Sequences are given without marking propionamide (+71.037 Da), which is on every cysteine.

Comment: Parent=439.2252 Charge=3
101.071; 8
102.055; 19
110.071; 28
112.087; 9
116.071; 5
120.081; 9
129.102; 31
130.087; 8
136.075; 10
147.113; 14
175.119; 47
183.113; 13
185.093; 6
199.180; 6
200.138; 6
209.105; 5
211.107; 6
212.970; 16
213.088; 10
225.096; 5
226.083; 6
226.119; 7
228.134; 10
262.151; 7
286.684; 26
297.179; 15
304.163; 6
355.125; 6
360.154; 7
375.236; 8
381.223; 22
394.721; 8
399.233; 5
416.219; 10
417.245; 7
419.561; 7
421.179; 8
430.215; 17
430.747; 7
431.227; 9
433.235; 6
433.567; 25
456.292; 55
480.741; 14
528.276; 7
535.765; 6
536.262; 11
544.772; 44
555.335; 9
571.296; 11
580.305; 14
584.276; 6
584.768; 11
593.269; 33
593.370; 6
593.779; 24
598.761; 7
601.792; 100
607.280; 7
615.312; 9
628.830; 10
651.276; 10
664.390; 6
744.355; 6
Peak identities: 101.071 immonium Q, 102.055 immonium E, 112.087 immonium R-17, 175.119 y1, 200.138 a2, 211.107 b2-17, 228.134 b2, 304.163 y2, 399.233 y3-18, 416.219 y6^2, 417.245 y3, 480.741 y7^2, 528.276 y4-18, 535.765 y8-18^2, 536.262 y8-17^2, 544.772 y8^2, 601.792 y9^2
Suggested sequence: LNQEREELER
Confidence: 99%
Mass error: +0.7 ppm; Cleavages seen: 7 of 9; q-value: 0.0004; Protein match: Rho/Rac guanine nucleotide exchange factor 18 (ARHGEF18, E1B9G8); Position in protein: 1091-1100

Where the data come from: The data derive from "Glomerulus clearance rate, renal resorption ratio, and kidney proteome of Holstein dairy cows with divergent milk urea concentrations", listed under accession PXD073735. Sample species: Bos taurus. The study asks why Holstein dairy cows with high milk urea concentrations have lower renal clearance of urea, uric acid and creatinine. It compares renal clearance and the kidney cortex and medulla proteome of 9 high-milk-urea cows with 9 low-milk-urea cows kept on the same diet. Sample conditions: strain: German Holstein; material: kidney cortex and medulla; medium: total mixed ration, 15% crude protein. Enzyme used for proteolysis: trypsin. Instrument: Q Exactive HF.